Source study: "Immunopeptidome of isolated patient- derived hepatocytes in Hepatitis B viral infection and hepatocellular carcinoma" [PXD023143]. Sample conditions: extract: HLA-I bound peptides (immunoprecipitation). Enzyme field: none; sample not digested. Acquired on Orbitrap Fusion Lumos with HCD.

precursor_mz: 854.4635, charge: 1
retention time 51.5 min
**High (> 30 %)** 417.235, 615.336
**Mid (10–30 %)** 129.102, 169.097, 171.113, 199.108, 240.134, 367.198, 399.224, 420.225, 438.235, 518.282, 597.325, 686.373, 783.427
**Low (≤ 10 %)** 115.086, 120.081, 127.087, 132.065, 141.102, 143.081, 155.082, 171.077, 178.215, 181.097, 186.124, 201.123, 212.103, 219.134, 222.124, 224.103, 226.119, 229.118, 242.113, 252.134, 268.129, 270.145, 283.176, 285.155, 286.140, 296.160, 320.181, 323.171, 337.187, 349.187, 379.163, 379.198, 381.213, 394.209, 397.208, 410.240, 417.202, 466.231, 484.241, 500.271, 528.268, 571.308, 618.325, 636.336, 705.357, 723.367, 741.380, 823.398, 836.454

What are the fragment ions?
141.102 is a_2 | 169.097 is b_2 | 171.113 is internal PT-28 | 181.097 is internal PT-18 | 199.108 is internal PT | 201.123 is y_2-18 | 219.134 is y_2 | 240.134 is b_3 | 252.134 is internal APT-18 | 268.129 is internal PTS-18 | 270.145 is internal APT | 286.140 is internal PTS | 296.160 is internal PTP | 320.181 is y_3 | 337.187 is b_4 | 367.198 is internal PAPT | 397.208 is internal PTPT | 399.224 is y_4-18 | 410.240 is a_5 | 417.235 is y_4 | 420.225 is b_5-18 | 438.235 is b_5 | 484.241 is internal PTPTS | 500.271 is y_5-18 | 518.282 is y_5 | 597.325 is y_6-18 | 615.336 is y_6 | 618.325 is b_7-18 | 636.336 is b_7 | 686.373 is y_7 | 705.357 is b_8-18 | 723.367 is b_8 | 783.427 is y_8 | 836.454 is parent-18

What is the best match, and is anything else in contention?
1) APAPTPTSL	secure, 99%

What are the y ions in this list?
y2, y3, y4, y5, y6, y7 and y8.